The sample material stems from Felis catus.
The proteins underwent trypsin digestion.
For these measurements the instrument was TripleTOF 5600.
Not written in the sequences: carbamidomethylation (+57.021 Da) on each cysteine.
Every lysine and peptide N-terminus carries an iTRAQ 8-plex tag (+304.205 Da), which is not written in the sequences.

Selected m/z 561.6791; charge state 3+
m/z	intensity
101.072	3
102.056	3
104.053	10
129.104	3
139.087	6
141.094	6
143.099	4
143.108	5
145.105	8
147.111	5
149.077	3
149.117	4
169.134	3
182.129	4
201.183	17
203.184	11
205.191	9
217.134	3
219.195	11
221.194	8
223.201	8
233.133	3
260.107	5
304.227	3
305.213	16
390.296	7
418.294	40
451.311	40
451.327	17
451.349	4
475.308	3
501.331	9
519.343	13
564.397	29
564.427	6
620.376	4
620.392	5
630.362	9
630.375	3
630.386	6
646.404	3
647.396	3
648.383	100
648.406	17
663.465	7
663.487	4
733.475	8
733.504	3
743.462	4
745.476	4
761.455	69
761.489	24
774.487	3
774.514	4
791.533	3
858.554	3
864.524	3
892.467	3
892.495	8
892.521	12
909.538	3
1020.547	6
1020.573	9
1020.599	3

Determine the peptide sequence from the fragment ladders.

Charge 3+ and m/z 561.6791 put the neutral mass of the precursor at 1682.015 Da.

Start at 19.018 (water plus a proton) and follow the y series from the C-terminus:
y1 451.311: +432.293 = K(+304.21)
y2 564.397: +113.086 = L/I
y3 663.465: +99.068 = V
y4 791.533: +128.068 = Q
The last y ion falls 891.49 short of MH+, which corresponds to an open gap

Start at 1.007 (a proton) and follow the b series from the N-terminus:
b1 418.294: +417.287 = L/I with the terminal +304.21
b2 519.343: +101.049 = T
b3 648.383: +129.040 = E
b4 761.455: +113.072 = L/I
b6 1020.573: +259.118 = possibly C(+57.02) + V, or M + Q (order not shown)
Subtracting water and the last b ion from MH+: 644.44 = an open gap

Across the two ladders, b 761.455 to the complement of y 791.533: 131.04 = M

The peptide ITELMQVLK is the match, with a theoretical mass of 1682.026 Da. Note that the steps do not separate L from I.

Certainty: 0.99
Fragment annotation: 451.311 y1, 564.397 y2, 663.465 y3, 791.533 y4, 418.294 b1, 519.343 b2, 648.383 b3, 761.455 b4, 892.521 b5, 1020.573 b6, 774.514 y4-17, 501.331 b2-18, 630.375 b3-18, 743.462 b4-18, 390.296 a1, 620.392 a3, 733.475 a4, 260.107 int(MQ), 104.053 imm M, 305.213 cleaved tag